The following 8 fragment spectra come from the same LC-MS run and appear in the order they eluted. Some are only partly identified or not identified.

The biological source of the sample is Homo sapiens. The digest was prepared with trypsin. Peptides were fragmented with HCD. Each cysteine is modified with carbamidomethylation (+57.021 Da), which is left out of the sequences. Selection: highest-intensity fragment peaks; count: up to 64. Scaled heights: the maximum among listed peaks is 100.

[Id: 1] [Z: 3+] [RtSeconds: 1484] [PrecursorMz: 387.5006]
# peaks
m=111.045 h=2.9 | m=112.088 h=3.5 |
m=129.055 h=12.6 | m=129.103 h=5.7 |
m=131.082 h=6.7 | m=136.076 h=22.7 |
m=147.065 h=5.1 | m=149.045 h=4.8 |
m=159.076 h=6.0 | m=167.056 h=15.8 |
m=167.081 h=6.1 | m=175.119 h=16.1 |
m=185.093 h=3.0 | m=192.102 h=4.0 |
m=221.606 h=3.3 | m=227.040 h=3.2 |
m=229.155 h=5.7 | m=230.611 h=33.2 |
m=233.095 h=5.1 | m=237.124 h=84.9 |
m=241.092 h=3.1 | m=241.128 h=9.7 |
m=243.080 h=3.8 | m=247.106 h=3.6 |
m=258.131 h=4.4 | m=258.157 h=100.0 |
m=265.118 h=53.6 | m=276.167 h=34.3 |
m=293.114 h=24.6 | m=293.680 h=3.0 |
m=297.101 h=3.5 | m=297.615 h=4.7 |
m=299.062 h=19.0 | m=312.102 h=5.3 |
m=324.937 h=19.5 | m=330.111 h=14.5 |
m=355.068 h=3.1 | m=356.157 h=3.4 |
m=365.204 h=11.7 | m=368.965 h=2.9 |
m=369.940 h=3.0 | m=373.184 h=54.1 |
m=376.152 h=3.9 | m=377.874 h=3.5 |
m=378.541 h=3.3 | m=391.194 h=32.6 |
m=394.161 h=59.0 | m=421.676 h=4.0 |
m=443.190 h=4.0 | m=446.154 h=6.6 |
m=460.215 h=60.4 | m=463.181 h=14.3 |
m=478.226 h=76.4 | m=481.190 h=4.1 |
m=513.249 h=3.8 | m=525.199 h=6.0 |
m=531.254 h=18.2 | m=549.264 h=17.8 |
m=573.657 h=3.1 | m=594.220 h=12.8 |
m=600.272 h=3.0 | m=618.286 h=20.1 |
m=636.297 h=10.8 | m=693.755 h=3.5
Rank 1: TYEMSASDTR
Estimated confidence: confident, 99%
PTMs: none | Cleavages seen: 8 of 9 | Taxon: Homo sapiens | Precursor neutral mass: 1159.480 Da
Annotated peaks: 112.088 is immonium R-NH3; 131.082 is internal SA-CO; 136.076 is immonium Y; 159.076 is internal SA; 175.119 is y1; 230.611 is y4-H2O++; 237.124 is a2; 247.106 is b2-H2O; 258.157 is y2-H2O; 265.118 is b2; 276.167 is y2; 293.114 is internal YE; 373.184 is y3-H2O; 376.152 is b3-H2O; 391.194 is y3; 394.161 is b3; 460.215 is y4-H2O; 478.226 is y4; 525.199 is b4; 531.254 is y5-H2O; 549.264 is y5; 594.220 is b5-H2O; 618.286 is y6-H2O; 636.297 is y6

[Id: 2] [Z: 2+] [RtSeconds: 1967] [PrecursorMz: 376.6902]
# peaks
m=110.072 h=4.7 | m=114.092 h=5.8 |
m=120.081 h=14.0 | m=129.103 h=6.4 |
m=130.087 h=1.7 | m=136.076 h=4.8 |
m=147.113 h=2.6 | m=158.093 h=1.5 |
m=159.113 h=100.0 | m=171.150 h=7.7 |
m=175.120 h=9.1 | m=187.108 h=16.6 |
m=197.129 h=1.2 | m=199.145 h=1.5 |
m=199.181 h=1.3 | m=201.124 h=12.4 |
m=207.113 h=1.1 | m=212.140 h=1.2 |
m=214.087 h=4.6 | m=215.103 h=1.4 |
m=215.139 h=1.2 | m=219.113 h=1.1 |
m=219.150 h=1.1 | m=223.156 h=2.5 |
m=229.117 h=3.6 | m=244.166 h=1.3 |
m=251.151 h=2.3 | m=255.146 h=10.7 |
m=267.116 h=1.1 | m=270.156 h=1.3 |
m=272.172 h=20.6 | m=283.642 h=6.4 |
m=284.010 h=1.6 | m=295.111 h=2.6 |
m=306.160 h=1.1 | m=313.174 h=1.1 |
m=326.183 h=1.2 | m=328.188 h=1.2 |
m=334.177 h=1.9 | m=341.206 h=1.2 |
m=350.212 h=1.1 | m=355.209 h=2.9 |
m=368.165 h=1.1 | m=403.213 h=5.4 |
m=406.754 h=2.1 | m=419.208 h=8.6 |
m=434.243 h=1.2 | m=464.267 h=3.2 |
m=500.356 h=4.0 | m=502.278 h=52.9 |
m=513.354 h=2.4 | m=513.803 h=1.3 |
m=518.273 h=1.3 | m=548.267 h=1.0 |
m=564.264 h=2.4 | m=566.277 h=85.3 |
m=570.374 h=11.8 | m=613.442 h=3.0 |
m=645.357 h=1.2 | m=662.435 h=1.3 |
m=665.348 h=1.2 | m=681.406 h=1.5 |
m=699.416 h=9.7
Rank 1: SVFM(ox)PR
Estimated confidence: confident, 99%
PTMs: oxidation on M4 | Cleavages seen: 5 of 5 | Taxon: Homo sapiens | Precursor neutral mass: 751.366 Da
Annotated peaks: 120.081 is immonium F; 158.093 is y1-NH3; 159.113 is a2; 175.120 is y1; 187.108 is b2; 255.146 is y2-NH3; 267.116 is internal FM(ox)-CO; 272.172 is y2; 283.642 is y4++; 295.111 is internal FM(ox); 334.177 is b3; 355.209 is y3-CH4SO; 419.208 is y3; 502.278 is y4-CH4SO; 548.267 is y4-H2O; 566.277 is y4; 665.348 is y5

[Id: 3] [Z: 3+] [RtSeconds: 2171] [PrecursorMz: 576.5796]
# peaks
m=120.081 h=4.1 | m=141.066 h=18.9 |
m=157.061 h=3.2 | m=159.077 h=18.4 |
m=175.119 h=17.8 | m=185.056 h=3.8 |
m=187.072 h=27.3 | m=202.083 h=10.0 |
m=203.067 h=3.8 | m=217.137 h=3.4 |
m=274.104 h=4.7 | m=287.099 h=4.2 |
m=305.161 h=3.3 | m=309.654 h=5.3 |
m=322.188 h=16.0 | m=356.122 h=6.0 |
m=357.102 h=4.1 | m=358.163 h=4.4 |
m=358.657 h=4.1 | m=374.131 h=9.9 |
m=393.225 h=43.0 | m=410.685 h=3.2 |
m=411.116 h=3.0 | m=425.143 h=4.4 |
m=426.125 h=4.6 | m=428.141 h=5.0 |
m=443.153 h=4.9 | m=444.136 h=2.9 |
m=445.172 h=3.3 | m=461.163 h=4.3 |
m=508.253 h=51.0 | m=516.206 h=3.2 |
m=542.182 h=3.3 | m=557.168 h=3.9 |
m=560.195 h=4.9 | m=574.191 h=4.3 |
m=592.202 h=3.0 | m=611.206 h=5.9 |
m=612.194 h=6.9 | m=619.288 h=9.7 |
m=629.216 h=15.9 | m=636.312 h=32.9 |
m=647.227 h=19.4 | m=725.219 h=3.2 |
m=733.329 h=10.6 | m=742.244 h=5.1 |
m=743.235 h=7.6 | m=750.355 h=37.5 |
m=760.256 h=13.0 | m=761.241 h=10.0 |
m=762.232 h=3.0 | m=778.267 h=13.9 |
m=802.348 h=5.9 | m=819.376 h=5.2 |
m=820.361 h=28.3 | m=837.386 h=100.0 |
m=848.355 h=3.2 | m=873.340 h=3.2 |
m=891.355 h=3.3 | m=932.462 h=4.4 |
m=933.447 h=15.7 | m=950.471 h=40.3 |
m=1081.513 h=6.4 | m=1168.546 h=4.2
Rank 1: ADSN(deam)GNSMLSNQDAFR
Estimated confidence: likely, 70%
Alternative assignments: ADSNGN(deam)SMLSNQDAFR [unlikely, 25%]
Taxon: Homo sapiens | Precursor neutral mass: 1726.717 Da
Annotated peaks (best match): 120.081 is immonium F; 159.077 is a2; 175.119 is y1; 185.056 is internal DS-H2O; 187.072 is b2; 202.083 is internal NS; 203.067 is internal DS; 274.104 is b3; 287.099 is internal N(deam)GN; 305.161 is y2-NH3; 309.654 is y5-H2O++; 322.188 is y2; 374.131 is internal SN(deam)GN; 393.225 is y3; 410.685 is y7-NH3++; 428.141 is b5-H2O; 445.172 is internal SNQD; 508.253 is y4; 542.182 is b6-H2O; 560.195 is b6; 619.288 is y5-NH3; 629.216 is b7-H2O; 636.312 is y5; 647.227 is b7; 733.329 is y6-NH3; 750.355 is y6; 760.256 is b8-H2O; 761.241 is b8-NH3; 778.267 is b8; 819.376 is y7-H2O; 820.361 is y7-NH3; 837.386 is y7; 873.340 is b9-H2O; 891.355 is b9; 932.462 is y8-H2O; 933.447 is y8-NH3; 950.471 is y8; 1081.513 is y9; 1168.546 is y10

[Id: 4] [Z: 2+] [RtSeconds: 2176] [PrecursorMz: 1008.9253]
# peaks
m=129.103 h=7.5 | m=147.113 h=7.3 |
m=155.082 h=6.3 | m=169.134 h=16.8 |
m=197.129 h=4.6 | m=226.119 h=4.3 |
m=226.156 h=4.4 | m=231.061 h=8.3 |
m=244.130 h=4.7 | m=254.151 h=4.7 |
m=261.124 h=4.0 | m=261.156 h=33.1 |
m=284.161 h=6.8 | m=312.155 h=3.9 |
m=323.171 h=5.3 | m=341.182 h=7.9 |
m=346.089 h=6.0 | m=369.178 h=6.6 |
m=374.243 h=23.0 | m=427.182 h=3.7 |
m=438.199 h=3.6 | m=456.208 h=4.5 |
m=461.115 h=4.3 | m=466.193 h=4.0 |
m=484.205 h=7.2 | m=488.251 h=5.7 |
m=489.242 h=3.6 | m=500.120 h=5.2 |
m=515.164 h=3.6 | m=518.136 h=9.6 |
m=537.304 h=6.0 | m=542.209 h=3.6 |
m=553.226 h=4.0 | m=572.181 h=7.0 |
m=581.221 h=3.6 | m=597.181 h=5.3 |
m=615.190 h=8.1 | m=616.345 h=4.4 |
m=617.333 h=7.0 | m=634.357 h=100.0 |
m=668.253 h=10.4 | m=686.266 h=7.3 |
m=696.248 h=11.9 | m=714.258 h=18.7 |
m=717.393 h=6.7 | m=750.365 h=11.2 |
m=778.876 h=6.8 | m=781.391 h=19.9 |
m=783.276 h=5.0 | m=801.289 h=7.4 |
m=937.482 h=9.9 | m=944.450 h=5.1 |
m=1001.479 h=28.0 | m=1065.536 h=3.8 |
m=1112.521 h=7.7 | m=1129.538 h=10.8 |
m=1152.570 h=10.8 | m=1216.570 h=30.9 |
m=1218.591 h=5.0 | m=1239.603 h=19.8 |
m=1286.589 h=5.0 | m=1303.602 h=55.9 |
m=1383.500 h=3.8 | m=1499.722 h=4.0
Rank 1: DDDDGPVSSQGYM(ox)PYLNK
Estimated confidence: confident, 99%
PTMs: oxidation on M13 | Cleavages seen: 16 of 17 | Taxon: Homo sapiens | Precursor neutral mass: 2015.836 Da
Annotated peaks: 129.103 is y1-H2O; 147.113 is y1; 155.082 is internal GP; 169.134 is internal PV-CO; 197.129 is internal PV; 231.061 is b2; 244.130 is y2-NH3; 254.151 is internal GPV; 261.124 is internal PY; 261.156 is y2; 284.161 is internal PVS; 341.182 is internal GPVS; 346.089 is b3; 369.178 is internal DGPV; 374.243 is y3; 461.115 is b4; 488.251 is internal PYLN; 518.136 is b5; 537.304 is y4; 597.181 is b6-H2O; 615.190 is b6; 617.333 is y5-NH3; 634.357 is y5; 686.266 is a7; 696.248 is b7-H2O; 714.258 is b7; 717.393 is y6-CH4SO; 750.365 is y13++; 778.876 is y14++; 781.391 is y6; 783.276 is b8-H2O; 801.289 is b8; 937.482 is y8-CH4SO; 944.450 is y7; 1001.479 is y8; 1065.536 is y9-CH4SO; 1129.538 is y9; 1152.570 is y10-CH4SO; 1216.570 is y10; 1239.603 is y11-CH4SO; 1303.602 is y11; 1383.500 is b13; 1499.722 is y13

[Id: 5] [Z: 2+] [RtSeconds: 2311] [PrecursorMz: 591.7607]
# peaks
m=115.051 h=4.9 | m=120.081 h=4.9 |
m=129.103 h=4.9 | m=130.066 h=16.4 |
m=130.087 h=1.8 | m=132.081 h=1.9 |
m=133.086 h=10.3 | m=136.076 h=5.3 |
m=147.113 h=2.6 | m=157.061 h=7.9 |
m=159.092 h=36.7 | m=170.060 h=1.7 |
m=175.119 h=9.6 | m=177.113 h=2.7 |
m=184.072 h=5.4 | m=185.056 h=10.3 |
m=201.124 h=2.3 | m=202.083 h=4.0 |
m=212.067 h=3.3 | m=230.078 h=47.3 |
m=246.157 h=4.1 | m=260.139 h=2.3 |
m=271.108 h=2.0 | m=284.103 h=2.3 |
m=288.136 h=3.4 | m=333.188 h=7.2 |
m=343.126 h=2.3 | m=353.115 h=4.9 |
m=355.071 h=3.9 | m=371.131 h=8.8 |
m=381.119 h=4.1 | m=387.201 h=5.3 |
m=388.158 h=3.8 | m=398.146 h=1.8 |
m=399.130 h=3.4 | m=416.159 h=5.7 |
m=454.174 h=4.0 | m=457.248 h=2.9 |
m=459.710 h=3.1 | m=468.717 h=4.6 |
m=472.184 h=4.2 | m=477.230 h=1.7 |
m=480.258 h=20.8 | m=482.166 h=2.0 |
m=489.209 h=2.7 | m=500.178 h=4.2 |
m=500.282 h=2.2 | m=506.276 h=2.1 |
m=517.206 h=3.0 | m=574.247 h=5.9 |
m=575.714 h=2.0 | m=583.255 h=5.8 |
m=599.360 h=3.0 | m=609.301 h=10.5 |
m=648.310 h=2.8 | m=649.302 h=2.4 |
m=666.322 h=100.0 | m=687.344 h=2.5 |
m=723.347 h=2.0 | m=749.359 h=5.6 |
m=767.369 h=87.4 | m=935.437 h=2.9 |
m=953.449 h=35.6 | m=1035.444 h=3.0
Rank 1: NN(deam)WTGEFSAR
Estimated confidence: likely, 75%
Alternative assignments: N(deam)NWTGEFSAR [unlikely, 20%]
Taxon: Homo sapiens | Precursor neutral mass: 1181.507 Da
Annotated peaks (best match): 120.081 is immonium F; 159.092 is immonium W; 175.119 is y1; 202.083 is a2; 212.067 is b2-H2O; 230.078 is b2; 246.157 is y2; 260.139 is internal WT-CO; 288.136 is internal WT; 333.188 is y3; 388.158 is a3; 398.146 is b3-H2O; 399.130 is b3-NH3; 416.159 is b3; 468.717 is y8-NH3++; 477.230 is y8++; 480.258 is y4; 489.209 is a4; 500.178 is b4-NH3; 517.206 is b4; 583.255 is precursor-NH3++; 609.301 is y5; 648.310 is y6-H2O; 649.302 is y6-NH3; 666.322 is y6; 749.359 is y7-H2O; 767.369 is y7; 935.437 is y8-H2O; 953.449 is y8

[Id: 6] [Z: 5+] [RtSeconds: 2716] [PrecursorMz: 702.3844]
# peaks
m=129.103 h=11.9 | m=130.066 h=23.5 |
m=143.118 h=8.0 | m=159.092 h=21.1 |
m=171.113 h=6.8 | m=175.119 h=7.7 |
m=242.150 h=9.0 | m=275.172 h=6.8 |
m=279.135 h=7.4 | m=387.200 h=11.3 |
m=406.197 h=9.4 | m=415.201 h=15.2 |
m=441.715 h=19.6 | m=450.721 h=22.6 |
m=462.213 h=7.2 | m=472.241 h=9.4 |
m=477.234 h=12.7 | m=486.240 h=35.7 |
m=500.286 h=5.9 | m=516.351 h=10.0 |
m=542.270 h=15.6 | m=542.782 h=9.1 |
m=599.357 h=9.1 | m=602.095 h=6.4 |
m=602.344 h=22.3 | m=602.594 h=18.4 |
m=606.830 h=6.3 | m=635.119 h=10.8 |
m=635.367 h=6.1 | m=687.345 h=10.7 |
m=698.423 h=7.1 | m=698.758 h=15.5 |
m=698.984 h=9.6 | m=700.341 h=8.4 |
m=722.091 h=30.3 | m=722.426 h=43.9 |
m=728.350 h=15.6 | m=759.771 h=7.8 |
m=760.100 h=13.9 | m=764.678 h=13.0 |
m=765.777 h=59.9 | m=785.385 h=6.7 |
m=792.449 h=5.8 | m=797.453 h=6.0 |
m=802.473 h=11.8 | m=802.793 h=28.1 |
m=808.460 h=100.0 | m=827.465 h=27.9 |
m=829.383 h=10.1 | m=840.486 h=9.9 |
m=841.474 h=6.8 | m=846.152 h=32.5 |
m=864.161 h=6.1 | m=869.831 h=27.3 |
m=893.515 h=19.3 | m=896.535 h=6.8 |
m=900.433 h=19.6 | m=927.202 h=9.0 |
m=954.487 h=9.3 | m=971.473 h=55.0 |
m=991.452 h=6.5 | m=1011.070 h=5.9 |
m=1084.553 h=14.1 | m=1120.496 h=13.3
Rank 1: QRQEWTAAIQMAIRLQAEGKTSLHKDLKQK as its M+1 isotope
Estimated confidence: probable, 90%
PTMs: none | Cleavages seen: 13 of 29 | Taxon: Homo sapiens | Precursor neutral mass: 3506.886 Da (M+1 peak)
Annotated peaks: 129.103 is y1-H2O; 159.092 is immonium W; 242.150 is internal IQ; 275.172 is y2; 406.197 is b6-H2O++; 415.201 is b6++; 441.715 is b7-H2O++; 450.721 is b7++; 477.234 is b8-H2O++; 486.240 is b8++; 516.351 is y4; 542.270 is b4; 542.782 is b9++; 599.357 is y10++; 698.423 is y18+++; 698.758 is y18+++ M+1; 722.091 is y19+++; 722.426 is y19+++ M+1; 728.350 is b5; 765.777 is y20+++; 808.460 is y21+++; 846.152 is y22+++; 869.831 is y23+++; 893.515 is y24+++; 896.535 is y7; 900.433 is b7; 927.202 is y25+++; 954.487 is b16-NH3++; 971.473 is b8; 1084.553 is b9

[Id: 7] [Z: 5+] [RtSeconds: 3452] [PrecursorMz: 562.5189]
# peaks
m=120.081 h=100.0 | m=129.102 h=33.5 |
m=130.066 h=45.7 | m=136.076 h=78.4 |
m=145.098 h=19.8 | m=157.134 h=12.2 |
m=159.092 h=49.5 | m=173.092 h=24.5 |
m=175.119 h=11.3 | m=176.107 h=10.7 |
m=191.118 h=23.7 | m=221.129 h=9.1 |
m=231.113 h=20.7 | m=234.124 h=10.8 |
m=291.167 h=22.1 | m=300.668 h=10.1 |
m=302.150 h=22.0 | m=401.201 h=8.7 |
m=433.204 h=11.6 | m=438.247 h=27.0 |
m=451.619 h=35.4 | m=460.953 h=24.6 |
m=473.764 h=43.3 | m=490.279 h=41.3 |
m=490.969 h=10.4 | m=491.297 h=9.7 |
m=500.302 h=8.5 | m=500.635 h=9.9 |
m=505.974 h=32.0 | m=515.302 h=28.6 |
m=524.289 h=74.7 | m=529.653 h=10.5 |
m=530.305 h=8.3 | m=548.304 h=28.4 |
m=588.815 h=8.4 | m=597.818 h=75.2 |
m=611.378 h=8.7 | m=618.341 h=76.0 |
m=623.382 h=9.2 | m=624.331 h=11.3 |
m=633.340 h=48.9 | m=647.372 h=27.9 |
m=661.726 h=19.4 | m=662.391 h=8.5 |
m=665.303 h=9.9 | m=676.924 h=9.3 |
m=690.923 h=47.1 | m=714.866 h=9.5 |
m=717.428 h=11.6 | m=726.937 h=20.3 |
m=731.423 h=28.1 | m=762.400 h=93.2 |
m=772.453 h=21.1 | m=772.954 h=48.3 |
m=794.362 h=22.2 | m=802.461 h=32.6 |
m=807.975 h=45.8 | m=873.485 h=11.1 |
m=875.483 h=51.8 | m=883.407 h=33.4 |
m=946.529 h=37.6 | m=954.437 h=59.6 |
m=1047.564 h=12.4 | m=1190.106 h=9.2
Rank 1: (ac)-ALRKELLKSIWYAFTALDVEKSGK
Estimated confidence: probable, 90%
PTMs: acetylation on the N-terminus | Cleavages seen: 10 of 23 | Taxon: Homo sapiens | Precursor neutral mass: 2807.558 Da
Annotated peaks: 120.081 is immonium F; 129.102 is y1-H2O; 136.076 is immonium Y; 145.098 is internal TA-CO; 159.092 is immonium W; 173.092 is internal TA; 291.167 is y3; 401.201 is internal TALD; 438.247 is y8++; 460.953 is b11+++; 473.764 is y9++; 515.302 is b12+++; 524.289 is y10++; 548.304 is y5; 588.815 is y11-H2O++; 597.818 is y11++; 624.331 is y12-H2O++; 633.340 is y12++; 647.372 is y6; 690.923 is b11++; 714.866 is y13++; 762.400 is y7; 772.453 is b12++; 807.975 is b13++; 875.483 is y8; 946.529 is y9; 1047.564 is y10

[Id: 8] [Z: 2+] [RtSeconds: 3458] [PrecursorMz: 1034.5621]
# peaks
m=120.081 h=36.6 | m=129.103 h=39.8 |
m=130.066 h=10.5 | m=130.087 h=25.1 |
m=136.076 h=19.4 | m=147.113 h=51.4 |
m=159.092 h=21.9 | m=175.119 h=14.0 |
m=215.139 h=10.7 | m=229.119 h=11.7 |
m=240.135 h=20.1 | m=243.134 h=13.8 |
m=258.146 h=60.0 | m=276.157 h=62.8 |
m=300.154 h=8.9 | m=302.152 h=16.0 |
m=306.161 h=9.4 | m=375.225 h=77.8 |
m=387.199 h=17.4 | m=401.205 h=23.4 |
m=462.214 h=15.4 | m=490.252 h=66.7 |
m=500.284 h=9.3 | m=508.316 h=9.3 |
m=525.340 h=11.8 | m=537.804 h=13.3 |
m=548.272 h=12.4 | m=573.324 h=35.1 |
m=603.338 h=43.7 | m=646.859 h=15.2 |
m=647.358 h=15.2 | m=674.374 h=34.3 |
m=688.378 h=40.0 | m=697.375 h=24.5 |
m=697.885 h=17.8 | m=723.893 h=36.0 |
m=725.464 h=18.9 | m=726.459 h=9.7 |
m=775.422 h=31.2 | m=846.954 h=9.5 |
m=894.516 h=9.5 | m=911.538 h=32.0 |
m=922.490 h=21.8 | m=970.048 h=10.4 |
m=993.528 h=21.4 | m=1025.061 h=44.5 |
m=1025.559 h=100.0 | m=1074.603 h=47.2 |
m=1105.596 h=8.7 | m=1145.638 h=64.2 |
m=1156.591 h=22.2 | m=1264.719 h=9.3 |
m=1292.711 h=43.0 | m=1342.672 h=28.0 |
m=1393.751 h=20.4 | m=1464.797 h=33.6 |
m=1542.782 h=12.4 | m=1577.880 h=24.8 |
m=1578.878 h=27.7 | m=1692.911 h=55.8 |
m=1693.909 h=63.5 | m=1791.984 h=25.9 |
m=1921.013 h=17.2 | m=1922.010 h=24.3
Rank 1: (ac)-ELLKSIWYAFTALDVEK
Estimated confidence: likely, 80%
Alternative assignments: ELLK(ac)SIWYAFTALDVEK [unlikely, 10%]
Taxon: Homo sapiens | Precursor neutral mass: 2067.110 Da
Annotated peaks (best match): 120.081 is immonium F; 129.103 is y1-H2O; 130.087 is y1-NH3; 136.076 is immonium Y; 147.113 is y1; 159.092 is immonium W; 229.119 is internal LD; 258.146 is y2-H2O; 276.157 is y2; 300.154 is internal ALD; 375.225 is y3; 401.205 is internal TALD; 490.252 is y4; 508.316 is b4-H2O; 603.338 is y5; 674.374 is y6; 775.422 is y7; 894.516 is b7-H2O; 922.490 is y8; 993.528 is y9; 1025.559 is precursor-H2O++; 1156.591 is y10; 1342.672 is y11; 1542.782 is y13; 1922.010 is b16